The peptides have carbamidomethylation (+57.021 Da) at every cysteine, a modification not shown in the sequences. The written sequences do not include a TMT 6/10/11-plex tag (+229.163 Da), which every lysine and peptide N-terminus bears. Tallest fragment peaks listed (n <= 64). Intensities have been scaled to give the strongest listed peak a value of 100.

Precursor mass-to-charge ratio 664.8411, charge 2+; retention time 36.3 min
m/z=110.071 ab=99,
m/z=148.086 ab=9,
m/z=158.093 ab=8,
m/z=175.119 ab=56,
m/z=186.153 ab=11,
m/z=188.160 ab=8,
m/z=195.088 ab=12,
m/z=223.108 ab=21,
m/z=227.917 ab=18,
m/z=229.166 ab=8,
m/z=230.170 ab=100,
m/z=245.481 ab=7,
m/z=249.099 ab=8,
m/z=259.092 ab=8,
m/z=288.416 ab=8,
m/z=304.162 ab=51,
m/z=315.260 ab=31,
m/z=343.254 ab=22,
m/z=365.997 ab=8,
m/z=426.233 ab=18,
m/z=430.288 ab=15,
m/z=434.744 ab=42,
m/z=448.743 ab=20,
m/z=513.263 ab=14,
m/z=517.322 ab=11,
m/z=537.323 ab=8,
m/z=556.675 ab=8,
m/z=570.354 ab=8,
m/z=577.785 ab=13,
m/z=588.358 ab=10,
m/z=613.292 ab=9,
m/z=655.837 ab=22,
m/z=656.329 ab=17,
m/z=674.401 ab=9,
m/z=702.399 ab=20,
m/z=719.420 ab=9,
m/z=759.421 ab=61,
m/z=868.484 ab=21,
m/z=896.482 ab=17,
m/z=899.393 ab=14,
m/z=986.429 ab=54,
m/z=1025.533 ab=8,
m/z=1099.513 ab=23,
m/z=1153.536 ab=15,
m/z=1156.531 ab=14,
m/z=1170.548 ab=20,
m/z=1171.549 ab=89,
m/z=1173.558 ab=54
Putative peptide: LSSANGHEER (confident, 99%)
Modifications: only the fixed ones | Calculated monoisotopic mass: 1327.6683 Da | Mass error: -0.5 ppm | Matched intensity: 64% | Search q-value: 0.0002 | Protein: RNA-binding protein 39 (RBM39, Q14498) | Residues: 22-31 | Precursor neutral mass: 1327.668 Da
Fragment annotation: 110.07 is H immonium | 158.09 is y(1)-NH3 | 175.12 is y(1) | 195.09 is internal GH | 230.17 is whole tag | 259.09 is internal EE | 304.16 is y(2) | 315.26 is a(1) | 343.25 is b(1) | 430.29 is b(2) | 448.74 is b(7)++ | 513.26 is b(8)++ | 517.32 is b(3) | 570.35 is b(4)-H2O | 577.79 is b(9)++ | 588.36 is b(4) | 655.84 is precursor-H2O++ | 656.33 is precursor-NH3++ | 674.40 is a(5) | 702.40 is b(5) | 759.42 is b(6) | 868.48 is a(7) | 896.48 is b(7) | 899.39 is y(8) | 986.43 is y(9) | 1025.53 is b(8)

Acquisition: Sample species: Homo sapiens. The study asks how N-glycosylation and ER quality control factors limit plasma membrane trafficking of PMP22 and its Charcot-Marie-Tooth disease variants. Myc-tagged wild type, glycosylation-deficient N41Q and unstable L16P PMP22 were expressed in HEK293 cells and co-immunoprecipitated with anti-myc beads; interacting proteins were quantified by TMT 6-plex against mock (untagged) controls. The proteins underwent trypsin digestion. The method of fragmentation was HCD.